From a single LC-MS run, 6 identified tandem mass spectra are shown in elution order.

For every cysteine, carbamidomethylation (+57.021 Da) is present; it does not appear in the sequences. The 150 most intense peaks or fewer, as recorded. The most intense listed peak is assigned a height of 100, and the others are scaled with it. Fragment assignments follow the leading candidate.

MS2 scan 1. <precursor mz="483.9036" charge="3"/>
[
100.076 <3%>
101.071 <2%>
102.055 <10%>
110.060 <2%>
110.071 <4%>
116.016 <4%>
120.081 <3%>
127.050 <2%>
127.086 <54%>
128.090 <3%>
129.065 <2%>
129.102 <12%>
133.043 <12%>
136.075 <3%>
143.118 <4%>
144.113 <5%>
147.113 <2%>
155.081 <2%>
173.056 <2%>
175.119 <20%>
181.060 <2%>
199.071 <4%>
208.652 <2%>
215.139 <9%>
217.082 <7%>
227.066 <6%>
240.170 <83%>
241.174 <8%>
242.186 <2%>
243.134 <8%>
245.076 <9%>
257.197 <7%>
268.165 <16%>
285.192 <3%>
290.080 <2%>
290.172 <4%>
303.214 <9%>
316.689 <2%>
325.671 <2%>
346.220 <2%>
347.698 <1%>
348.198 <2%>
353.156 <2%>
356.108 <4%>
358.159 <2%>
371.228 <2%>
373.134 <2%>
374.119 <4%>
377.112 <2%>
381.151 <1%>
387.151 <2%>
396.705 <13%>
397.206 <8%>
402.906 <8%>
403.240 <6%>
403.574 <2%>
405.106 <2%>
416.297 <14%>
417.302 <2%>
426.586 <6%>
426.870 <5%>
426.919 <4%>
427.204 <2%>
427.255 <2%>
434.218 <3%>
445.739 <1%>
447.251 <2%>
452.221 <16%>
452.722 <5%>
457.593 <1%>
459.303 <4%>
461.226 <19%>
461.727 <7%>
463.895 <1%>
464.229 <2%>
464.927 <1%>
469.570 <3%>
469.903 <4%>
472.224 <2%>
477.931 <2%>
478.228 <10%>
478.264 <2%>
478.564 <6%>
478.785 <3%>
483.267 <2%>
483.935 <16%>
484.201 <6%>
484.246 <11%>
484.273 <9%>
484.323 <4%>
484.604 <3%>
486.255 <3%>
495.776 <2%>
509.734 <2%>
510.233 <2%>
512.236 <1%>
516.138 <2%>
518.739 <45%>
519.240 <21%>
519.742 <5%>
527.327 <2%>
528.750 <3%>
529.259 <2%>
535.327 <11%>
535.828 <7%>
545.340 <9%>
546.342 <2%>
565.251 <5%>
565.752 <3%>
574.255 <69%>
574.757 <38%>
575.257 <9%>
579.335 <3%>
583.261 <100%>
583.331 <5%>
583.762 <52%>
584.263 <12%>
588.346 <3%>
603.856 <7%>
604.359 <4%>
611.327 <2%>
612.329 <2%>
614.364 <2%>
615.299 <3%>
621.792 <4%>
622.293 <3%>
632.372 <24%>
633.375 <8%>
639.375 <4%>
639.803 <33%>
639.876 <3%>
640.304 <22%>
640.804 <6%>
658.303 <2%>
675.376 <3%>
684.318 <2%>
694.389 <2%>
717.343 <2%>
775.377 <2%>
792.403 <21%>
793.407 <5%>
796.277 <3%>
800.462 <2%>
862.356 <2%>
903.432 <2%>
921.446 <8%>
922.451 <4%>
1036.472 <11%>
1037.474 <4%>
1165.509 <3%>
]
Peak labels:
y(1)+ +R	175.119
y(2)+ +K	303.214
y(3)+ +L	416.297
y(3)++	208.652
y(4)+ +E	545.340
y(5)+ +S	632.372
y(5)++	316.689
y(6)+ +C	792.403
y(6)++	396.705
y(7)+ +E	921.446
y(7)++	461.226
y(8)+ +D	1036.472
y(8)++	518.739
y(9)+ +E	1165.509
y(9)++	583.261
y(10)++ +L	639.803
y(10)+++	426.870
b(2)+ +[Carbamyl]-KL	285.192
b(4)+ +ED	529.259
b(5)+ +E	658.303
b(9)++	574.255
y(4)-H2O+	527.327
y(5)-H2O+	614.364
y(6)-NH3+	775.377
y(7)-H2O+	903.432
y(7)-H2O++	452.221
y(8)-H2O++	509.734
b(2)-NH3+	268.165
b(4)-NH3+	512.236
a(1)+	144.113
a(2)+	257.197
p-NH3+++	478.228
int. SE-H2O	199.071
int. LE-CO	215.139
int. SE	217.082
int. ED-H2O	227.066
int. LK	242.186
int. LE	243.134
int. ED	245.076
int. EC	290.080
int. EDE-H2O	356.108
int. LED	358.159
int. ELK	371.228
int. EDE	374.119
int. ECS	377.112
int. DEC	405.106
immonium E	102.055
immonium C(cam)	133.043
y(6)++ 13C	397.206
y(3)+ 13C	417.302
y(10)+++ 13C	427.204
y(7)-H2O++ 13C	452.722
y(7)++ 13C	461.727
p-NH3+++ 13C	478.564
y(8)-H2O++ 13C	510.233
y(8)++ 13C	519.240
y(8)++ 13C2	519.742
y(4)+ 13C	546.342
b(9)++ 13C	574.757
b(9)++ 13C2	575.257
y(9)++ 13C	583.762
y(9)++ 13C2	584.263
y(5)+ 13C	633.375
y(10)++ 13C	640.304
y(10)++ 13C2	640.804
y(6)+ 13C	793.407
y(7)+ 13C	922.451
y(8)+ 13C	1037.474
Possible peptides:
  [Carbamyl]-KLEDECSELKR (90%)
  K[Carbamyl]LEDECSELKR (5%)
Too few site-determining ions to place the modification firmly.
Modifications: carbamylation on the N-terminus | From protein: Myosin-7 (MYH7, P12883) | Protein positions: 942-952 | Species: Homo sapiens

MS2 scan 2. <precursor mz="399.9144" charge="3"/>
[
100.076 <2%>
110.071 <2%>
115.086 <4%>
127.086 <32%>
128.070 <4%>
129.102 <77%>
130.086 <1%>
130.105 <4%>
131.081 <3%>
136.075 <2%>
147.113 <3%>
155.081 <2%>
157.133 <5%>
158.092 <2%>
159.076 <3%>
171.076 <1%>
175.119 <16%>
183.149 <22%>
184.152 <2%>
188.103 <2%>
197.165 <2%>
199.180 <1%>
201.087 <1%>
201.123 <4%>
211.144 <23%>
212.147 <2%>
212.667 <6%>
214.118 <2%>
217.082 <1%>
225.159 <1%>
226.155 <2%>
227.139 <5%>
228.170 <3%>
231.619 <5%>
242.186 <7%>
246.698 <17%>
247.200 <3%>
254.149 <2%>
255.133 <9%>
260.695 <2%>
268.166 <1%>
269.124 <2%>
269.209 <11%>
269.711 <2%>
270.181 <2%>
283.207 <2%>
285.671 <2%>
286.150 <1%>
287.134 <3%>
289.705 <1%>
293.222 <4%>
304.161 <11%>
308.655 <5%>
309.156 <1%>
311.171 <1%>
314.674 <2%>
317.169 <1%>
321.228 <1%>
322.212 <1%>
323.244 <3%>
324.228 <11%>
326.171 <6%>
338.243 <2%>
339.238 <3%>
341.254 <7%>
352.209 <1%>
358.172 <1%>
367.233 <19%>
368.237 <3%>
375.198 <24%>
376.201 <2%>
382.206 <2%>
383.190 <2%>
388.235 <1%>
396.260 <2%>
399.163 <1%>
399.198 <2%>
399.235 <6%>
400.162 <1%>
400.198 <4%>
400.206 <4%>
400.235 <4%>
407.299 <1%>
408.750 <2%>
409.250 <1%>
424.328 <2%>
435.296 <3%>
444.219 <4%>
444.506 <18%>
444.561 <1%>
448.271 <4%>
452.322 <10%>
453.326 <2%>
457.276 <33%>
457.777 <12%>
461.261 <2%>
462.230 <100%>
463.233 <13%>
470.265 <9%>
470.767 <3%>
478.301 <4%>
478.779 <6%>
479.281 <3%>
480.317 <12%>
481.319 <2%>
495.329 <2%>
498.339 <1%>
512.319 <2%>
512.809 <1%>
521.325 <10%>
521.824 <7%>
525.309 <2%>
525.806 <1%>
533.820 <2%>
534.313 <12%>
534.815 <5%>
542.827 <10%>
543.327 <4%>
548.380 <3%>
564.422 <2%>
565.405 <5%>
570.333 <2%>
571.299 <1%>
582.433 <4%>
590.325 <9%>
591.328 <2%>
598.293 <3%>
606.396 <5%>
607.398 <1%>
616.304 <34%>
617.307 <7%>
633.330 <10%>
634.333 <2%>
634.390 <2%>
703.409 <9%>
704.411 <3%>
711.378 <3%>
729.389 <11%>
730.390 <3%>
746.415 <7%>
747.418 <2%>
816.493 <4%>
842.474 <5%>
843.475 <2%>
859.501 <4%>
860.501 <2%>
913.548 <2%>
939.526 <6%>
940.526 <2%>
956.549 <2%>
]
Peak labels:
y(1)+ +R	175.119
y(2)+ +E	304.161
y(3)+ +A	375.198
y(3)++	188.103
y(4)+ +S	462.230
y(4)++	231.619
y(5)+ +K[Carbamyl]	633.330
y(5)++	317.169
y(6)+ +L	746.415
y(7)+ +L	859.501
y(8)+ +P	956.549
y(8)++	478.779
y(9)++ +K	542.827
b(2)+ +IK	242.186
b(3)+ +P	339.238
b(4)+ +L	452.322
b(5)+ +L	565.405
b(5)++	283.207
y(1)-NH3+	158.092
y(2)-H2O+	286.150
y(2)-NH3+	287.134
y(3)-NH3+	358.172
y(4)-H2O+	444.219
y(5)-NH3+	616.304
y(5)-NH3++	308.655
y(6)-NH3+	729.389
y(7)-NH3+	842.474
y(8)-NH3+	939.526
y(8)-NH3++	470.265
y(9)-H2O++	533.820
y(9)-NH3++	534.313
b(2)-NH3+	225.159
b(3)-H2O+	321.228
b(3)-NH3+	322.212
b(4)-NH3+	435.296
b(5)-NH3+	548.380
a(4)+	424.328
int. SA-CO	131.081
int. SA	159.076
int. PL-CO	183.149
int. AE	201.087
int. PL	211.144
int. KP	226.155
int. PLL	324.228
int. PLLK[Carbamyl]	495.329
int. PL-CO 13C	184.152
int. PL 13C	212.147
y(5)-NH3++ 13C	309.156
y(3)+ 13C	376.201
b(4)+ 13C	453.326
y(4)+ 13C	463.233
y(8)-NH3++ 13C	470.767
y(8)++ 13C	479.281
y(9)-NH3++ 13C	534.815
y(9)++ 13C	543.327
y(5)-NH3+ 13C	617.307
y(5)+ 13C	634.333
y(6)-NH3+ 13C	730.390
y(6)+ 13C	747.418
y(7)-NH3+ 13C	843.475
y(7)+ 13C	860.501
y(8)-NH3+ 13C	940.526
Possible peptides:
  IKPLLK[Carbamyl]SAER (98%)
Modifications: carbamylation on K6 | From protein: Myosin-7 (MYH7, P12883) | Protein positions: 836-845 | Species: Homo sapiens

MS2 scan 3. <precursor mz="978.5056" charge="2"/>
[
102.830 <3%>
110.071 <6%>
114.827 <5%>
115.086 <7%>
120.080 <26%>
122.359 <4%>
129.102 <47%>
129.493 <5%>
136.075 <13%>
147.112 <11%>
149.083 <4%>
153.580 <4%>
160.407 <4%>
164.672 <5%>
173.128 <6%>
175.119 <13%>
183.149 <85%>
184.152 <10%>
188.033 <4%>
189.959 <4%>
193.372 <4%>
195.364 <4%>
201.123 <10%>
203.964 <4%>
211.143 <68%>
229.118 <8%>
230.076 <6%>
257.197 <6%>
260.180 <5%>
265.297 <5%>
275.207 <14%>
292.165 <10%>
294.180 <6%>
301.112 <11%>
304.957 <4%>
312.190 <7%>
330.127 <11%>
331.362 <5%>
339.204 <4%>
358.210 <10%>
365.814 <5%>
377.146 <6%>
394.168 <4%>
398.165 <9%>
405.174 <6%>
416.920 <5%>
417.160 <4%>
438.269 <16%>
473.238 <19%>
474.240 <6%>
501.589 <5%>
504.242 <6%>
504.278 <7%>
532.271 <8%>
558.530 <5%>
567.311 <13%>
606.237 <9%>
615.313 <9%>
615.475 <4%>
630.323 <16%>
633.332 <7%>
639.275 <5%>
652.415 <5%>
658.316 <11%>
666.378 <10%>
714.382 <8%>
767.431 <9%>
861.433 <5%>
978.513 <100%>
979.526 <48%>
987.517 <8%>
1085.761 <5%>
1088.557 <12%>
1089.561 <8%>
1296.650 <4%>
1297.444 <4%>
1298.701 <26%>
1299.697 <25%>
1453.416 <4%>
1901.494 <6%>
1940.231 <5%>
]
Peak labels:
y(1)+ +K	147.112
y(2)+ +K	275.207
y(3)+ +Y	438.269
y(4)+ +E	567.311
y(5)+ +V	666.378
y(6)+ +T	767.431
y(8)+ +GY	987.517
y(9)+ +T	1088.557
y(11)+ +PI	1298.701
b(2)+ +PL	211.143
b(3)+ +F	358.210
b(4)+ +D	473.238
b(7)+ +GGA	658.316
y(1)-H2O+	129.102
y(2)-H2O+	257.197
a(2)+	183.149
a(7)+	630.323
int. TV-CO	173.128
int. TV	201.123
int. VE	229.118
int. DGG	230.076
int. YK	292.165
int. PIT-H2O	294.180
int. DGGA	301.112
int. PIT	312.190
int. GAPI	339.204
int. FDGG	377.146
int. PITGY	532.271
immonium F	120.080
immonium Y	136.075
a(2)+ 13C	184.152
b(4)+ 13C	474.240
y(9)+ 13C	1089.561
y(11)+ 13C	1299.697
Possible peptides:
  PLFDGGAPITGYTVEYKK (99%)
Modifications: none | From protein: Titin (TTN, Q8WZ42) | Protein positions: 27034-27051 | Species: Homo sapiens

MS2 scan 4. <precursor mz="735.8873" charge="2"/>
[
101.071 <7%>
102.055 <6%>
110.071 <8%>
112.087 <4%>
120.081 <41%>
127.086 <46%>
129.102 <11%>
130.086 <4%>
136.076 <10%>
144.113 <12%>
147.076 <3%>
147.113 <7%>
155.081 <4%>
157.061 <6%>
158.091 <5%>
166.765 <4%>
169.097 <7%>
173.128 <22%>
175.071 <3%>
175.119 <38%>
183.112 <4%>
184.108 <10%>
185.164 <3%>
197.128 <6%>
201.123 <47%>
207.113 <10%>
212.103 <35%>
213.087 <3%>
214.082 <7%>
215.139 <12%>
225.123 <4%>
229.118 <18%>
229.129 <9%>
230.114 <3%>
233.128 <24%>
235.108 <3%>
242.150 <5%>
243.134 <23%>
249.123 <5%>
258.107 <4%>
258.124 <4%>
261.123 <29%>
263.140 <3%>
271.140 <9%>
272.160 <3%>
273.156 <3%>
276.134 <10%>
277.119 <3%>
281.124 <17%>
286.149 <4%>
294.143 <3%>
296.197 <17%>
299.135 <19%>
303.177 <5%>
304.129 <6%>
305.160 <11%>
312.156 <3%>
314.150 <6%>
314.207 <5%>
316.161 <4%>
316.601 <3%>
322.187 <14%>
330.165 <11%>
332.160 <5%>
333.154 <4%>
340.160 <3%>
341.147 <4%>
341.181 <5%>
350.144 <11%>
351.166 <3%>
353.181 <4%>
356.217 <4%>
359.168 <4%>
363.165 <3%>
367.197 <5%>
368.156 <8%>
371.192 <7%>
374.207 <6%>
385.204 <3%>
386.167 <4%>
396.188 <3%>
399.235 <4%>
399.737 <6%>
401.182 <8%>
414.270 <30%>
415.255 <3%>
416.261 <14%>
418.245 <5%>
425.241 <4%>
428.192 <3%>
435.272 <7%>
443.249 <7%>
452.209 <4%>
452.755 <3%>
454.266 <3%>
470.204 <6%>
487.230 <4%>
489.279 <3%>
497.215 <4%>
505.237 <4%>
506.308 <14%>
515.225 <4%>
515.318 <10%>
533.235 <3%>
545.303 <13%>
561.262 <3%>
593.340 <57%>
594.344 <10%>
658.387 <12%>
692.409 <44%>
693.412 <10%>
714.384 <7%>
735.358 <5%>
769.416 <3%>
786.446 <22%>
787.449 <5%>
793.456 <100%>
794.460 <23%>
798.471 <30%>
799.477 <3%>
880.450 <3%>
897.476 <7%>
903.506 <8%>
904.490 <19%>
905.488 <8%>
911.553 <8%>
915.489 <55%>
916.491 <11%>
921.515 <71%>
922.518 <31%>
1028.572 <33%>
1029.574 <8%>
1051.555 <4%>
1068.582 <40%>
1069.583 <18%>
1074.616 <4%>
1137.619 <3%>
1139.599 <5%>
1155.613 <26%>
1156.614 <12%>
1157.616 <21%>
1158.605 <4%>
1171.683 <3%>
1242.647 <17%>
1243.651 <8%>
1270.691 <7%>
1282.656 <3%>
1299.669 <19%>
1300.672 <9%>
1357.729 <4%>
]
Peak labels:
y(1)+ +R	175.119
y(2)+ +F	322.187
y(3)+ +L	435.272
y(4)+ +A	506.308
y(5)+ +S	593.340
y(6)+ +V	692.409
y(7)+ +T	793.456
y(8)+ +Q	921.515
y(9)+ +F	1068.582
y(10)+ +S	1155.613
y(11)+ +S	1242.647
y(12)+ +G	1299.669
b(2)+ +[Carbamyl]-KG	229.129
b(3)+ +S	316.161
y(1)-NH3+	158.091
y(2)-NH3+	305.160
y(3)-NH3+	418.245
y(4)-NH3+	489.279
y(8)-H2O+	903.506
y(8)-NH3+	904.490
y(9)-NH3+	1051.555
b(2)-NH3+	212.103
b(3)-NH3+	299.135
b(4)-NH3+	386.167
b(5)-NH3+	533.235
a(1)+	144.113
int. SS-CO	147.076
int. SS-H2O	157.061
int. TV-CO	173.128
int. SS	175.071
int. TV-H2O	183.112
int. TV	201.123
int. SF-CO	207.113
int. QT	230.114
int. SF	235.108
int. SAL	272.160
int. FQ	276.134
int. SFQ	363.165
immonium Q	101.071
immonium R-NH3	112.087
immonium F	120.081
y(5)+ 13C	594.344
y(6)+ 13C	693.412
y(7)+ 13C	794.460
y(8)-NH3+ 13C	905.488
y(8)+ 13C	922.518
y(9)+ 13C	1069.583
y(10)+ 13C	1156.614
y(11)+ 13C	1243.651
y(12)+ 13C	1300.672
Possible peptides:
  [Carbamyl]-KGSSFQTVSALFR (99%)
Modifications: carbamylation on the N-terminus

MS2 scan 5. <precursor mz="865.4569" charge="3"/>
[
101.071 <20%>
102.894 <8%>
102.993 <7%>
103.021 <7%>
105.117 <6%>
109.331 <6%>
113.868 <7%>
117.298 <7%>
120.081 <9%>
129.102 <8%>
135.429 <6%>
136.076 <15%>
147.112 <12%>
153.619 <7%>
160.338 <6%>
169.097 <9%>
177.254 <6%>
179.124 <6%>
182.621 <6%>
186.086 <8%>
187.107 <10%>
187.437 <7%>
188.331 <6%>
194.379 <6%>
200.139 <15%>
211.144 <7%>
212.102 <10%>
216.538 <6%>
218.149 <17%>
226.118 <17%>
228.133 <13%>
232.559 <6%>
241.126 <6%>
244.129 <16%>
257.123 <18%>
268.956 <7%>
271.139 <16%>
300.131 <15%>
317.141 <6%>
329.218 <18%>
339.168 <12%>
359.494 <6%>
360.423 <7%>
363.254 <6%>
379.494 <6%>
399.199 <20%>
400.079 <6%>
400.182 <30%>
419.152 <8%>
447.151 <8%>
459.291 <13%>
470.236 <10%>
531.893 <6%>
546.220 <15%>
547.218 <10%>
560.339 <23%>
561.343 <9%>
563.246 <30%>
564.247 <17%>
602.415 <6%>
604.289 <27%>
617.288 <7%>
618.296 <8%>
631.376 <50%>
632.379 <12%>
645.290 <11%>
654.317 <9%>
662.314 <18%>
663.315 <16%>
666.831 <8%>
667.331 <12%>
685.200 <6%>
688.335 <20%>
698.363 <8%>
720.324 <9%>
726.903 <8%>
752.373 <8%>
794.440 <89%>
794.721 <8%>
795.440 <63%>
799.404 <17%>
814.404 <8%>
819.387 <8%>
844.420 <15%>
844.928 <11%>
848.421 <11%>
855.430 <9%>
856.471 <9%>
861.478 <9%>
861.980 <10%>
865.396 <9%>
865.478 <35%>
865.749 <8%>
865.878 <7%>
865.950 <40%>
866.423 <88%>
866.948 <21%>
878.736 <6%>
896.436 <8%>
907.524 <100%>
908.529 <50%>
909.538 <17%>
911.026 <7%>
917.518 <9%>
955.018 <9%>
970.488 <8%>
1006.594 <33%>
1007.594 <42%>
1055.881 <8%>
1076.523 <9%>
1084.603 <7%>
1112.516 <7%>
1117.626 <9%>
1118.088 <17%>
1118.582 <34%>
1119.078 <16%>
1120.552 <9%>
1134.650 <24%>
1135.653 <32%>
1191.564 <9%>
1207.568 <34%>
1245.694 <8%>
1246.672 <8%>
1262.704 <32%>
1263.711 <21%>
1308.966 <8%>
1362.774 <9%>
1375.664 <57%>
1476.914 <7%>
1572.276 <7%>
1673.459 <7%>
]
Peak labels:
y(1)+ +K	147.112
y(2)+ +A	218.149
y(5)+ +GAL	459.291
y(6)+ +T	560.339
y(7)+ +A	631.376
y(8)+ +Y	794.440
y(9)+ +I	907.524
y(10)+ +V	1006.594
y(11)+ +Q	1134.650
y(12)+ +Q	1262.704
b(3)+ +VGN	271.139
b(4)+ +E	400.182
b(5)+ +Y	563.246
b(6)+ +V	662.314
b(12)++	666.831
b(15)++ +QQV	844.420
y(2)-H2O+	200.139
y(11)-NH3+	1117.626
y(12)-NH3+	1245.694
b(5)-NH3+	546.220
b(6)-NH3+	645.290
a(2)+	129.102
int. GQN	300.131
int. GQNV	399.199
int. QNVQ	470.236
immonium Q	101.071
immonium Y	136.076
y(6)+ 13C	561.343
b(5)+ 13C	564.247
y(7)+ 13C	632.379
b(6)+ 13C	663.315
b(12)++ 13C	667.331
y(8)+ 13C	795.440
b(15)++ 13C	844.928
y(9)+ 13C	908.529
y(9)+ 13C2	909.538
y(11)+ 13C	1135.653
y(12)+ 13C	1263.711
Possible peptides:
  VGNEYVTK[Carbamyl]GQNVQQVIYATGALAK (99%)
Modifications: carbamylation on K8 | From protein: Myosin-7 (MYH7, P12883) | Protein positions: 406-429 | Species: Homo sapiens

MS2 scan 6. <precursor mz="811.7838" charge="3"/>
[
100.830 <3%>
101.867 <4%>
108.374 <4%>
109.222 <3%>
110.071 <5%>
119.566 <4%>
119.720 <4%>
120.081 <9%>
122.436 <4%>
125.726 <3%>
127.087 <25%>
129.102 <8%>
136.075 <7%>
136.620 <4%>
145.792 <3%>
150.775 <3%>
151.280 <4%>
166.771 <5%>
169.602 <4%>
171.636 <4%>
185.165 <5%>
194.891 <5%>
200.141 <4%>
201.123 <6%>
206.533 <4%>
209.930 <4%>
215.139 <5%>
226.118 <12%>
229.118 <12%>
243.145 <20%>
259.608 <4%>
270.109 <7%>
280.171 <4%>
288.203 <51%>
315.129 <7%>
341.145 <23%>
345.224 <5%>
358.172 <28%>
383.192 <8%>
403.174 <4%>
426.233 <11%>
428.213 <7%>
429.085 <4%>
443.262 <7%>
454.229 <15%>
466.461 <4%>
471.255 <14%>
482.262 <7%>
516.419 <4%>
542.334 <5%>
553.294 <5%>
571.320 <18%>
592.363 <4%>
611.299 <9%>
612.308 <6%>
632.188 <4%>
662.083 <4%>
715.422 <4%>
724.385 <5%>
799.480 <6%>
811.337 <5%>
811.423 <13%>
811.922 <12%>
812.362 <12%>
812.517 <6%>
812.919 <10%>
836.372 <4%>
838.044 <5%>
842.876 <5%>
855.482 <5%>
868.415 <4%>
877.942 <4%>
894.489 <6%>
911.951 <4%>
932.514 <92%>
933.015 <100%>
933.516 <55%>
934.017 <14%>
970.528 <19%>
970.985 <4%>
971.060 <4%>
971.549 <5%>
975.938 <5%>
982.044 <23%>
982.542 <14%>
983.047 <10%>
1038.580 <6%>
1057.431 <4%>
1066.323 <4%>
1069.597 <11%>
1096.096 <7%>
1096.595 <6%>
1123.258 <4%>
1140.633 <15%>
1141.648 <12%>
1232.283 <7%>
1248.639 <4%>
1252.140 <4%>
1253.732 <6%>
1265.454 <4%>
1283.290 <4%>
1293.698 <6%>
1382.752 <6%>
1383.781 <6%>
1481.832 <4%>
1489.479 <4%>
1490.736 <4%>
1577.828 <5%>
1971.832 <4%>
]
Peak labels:
y(2)+ +IR	288.203
y(5)+ +PAD	571.320
y(9)+	970.528
y(10)+ +V	1069.597
y(11)+ +A	1140.633
y(12)+ +I	1253.732
y(13)+ +E	1382.752
y(14)+ +V	1481.832
y(16)++ +DI	855.482
y(18)++ +PG	932.514
y(19)++ +V	982.044
y(20)++ +I	1038.580
y(21)++ +D	1096.096
b(2)+ +[Carbamyl]-AK	243.145
b(3)+ +D	358.172
b(4)+ +I	471.255
b(7)+ +VPG	724.385
b(12)+	1293.698
b(2)-NH3+	226.118
b(3)-NH3+	341.145
b(4)-NH3+	454.229
b(5)-NH3+	553.294
b(19)-H2O++	971.549
a(4)+	443.262
int. DI-CO	201.123
int. DI	229.118
int. PGD	270.109
int. PGDI	383.192
int. PGDIV	482.262
int. PGDIVE	611.299
int. PGDIVE 13C	612.308
y(18)++ 13C	933.015
y(18)++ 13C2	933.516
y(18)++ 13C3	934.017
y(19)++ 13C	982.542
y(19)++ 13C2	983.047
y(21)++ 13C	1096.595
Possible peptides:
  [Carbamyl]-AKDIVPGDIVEIAVGDKVPADIR (99%)
Modifications: carbamylation on the N-terminus | From protein: Sarcoplasmic/endoplasmic reticulum calcium ATPase 2 (ATP2A2, P16615) | Protein positions: 142-164 | Species: Homo sapiens

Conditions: Source species: Homo sapiens. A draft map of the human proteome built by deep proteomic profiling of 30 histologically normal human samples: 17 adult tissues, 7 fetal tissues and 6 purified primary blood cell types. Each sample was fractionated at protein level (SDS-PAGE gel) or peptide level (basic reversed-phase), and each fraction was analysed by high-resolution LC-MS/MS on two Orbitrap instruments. The sample: clinical group: histologically normal; time: adult; material: esophagus; extract: SDS-PAGE gel protein fractionation; method: gel fractionation, LTQ Orbitrap Velos; fraction: 24. Protease used: trypsin. Dissociation method: HCD.